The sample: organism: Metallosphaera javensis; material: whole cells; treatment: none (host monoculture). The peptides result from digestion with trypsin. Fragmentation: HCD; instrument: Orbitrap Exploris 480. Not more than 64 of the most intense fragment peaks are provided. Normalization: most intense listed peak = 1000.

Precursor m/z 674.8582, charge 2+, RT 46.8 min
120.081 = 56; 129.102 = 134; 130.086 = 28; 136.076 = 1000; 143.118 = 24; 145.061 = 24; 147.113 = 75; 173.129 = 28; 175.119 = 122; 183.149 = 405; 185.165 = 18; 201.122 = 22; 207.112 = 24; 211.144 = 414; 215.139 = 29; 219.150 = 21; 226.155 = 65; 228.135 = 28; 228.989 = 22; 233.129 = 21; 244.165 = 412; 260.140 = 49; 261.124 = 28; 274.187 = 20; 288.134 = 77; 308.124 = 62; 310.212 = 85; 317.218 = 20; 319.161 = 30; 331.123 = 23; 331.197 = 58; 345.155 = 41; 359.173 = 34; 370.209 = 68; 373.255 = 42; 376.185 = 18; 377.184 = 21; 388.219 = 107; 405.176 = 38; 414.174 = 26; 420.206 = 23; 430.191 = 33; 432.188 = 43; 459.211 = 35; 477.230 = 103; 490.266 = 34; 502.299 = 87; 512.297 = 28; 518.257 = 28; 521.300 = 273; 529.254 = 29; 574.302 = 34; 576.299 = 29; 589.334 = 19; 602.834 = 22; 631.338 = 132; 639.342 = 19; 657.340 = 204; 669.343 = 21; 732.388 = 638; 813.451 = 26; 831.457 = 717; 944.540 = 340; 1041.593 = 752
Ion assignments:
175.119,y1 +R
274.187,y2 +V
373.255,y3 +V
502.299,y4 +E
631.338,y5 +E
732.388,y6 +T
831.457,y7 +V
944.540,y8 +L
1041.593,y9 +P
521.300,y9++
602.834,y10++ +Y
145.061,b2 +SG
308.124,b3 +Y
405.176,b4 +P
518.257,b5 +L
813.451,y7-H2O
512.297,y9-H2O++
377.184,a4
490.266,a5
173.129,internal VT-CO
183.149,internal PL-CO
201.122,internal VT
211.144,internal PL
233.129,internal YP-CO
261.124,internal YP
310.212,internal PLV
459.211,internal VTEE
669.343,internal PLVTEE
136.076,Y immonium
Peptide: SGYPLVTEEVVR
Match confidence: almost certain, 99%
PTMs: none | Monoisotopic mass: 1347.7034 Da | Error: -1.2 ppm | Backbone bonds with an ion: 10 of 11 | Observed mass: 1347.702 Da